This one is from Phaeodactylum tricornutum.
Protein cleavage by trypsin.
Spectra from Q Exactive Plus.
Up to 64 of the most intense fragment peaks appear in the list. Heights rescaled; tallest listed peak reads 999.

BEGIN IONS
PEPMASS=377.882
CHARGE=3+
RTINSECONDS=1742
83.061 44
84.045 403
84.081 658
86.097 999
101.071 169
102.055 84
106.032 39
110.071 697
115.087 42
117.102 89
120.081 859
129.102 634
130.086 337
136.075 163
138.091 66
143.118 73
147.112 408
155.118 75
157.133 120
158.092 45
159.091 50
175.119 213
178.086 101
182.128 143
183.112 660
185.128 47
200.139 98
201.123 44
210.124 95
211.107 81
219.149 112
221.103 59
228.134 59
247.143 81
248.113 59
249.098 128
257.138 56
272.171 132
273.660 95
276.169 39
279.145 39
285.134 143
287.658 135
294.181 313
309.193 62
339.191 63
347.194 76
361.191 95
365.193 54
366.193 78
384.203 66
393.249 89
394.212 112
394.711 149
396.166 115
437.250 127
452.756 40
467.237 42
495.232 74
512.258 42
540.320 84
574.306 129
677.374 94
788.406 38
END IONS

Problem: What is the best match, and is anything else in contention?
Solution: QVVQHFVFK
Probability: 99%

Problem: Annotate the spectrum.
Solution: imm Q-NH3 = 84.05; imm K-NH3 = 84.08; a1 = 101.07; imm H = 110.07; imm F = 120.08; y1-H2O = 129.10; y1-NH3 = 130.09; y1 = 147.11; a2 = 200.14; b2-H2O = 210.12; b2-NH3 = 211.11; b2 = 228.13; y2-H2O = 276.17; b5-H2O²⁺ = 287.66; y2 = 294.18; b3-H2O = 309.19; y5²⁺ = 339.19; b6-H2O²⁺ = 361.19; internal-VQH = 365.19; internal-HFV = 384.20; y3 = 393.25; internal-FVF = 394.21; y6-NH3²⁺ = 394.71; b4-H2O = 437.25; y7²⁺ = 452.76; internal-VQHF = 512.26; y4 = 540.32; b5-H2O = 574.31; y5 = 677.37; y6-NH3 = 788.41

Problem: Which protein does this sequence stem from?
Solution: Serine/threonine-protein phosphatase 2A activator (PTTT1_LOCUS26984, A0A8J9SAR8), residues 195 to 203.

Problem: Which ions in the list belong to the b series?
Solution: b2.

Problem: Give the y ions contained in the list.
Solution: y1, y2, y3, y4, y5 and y7.

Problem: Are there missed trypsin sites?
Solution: There are none.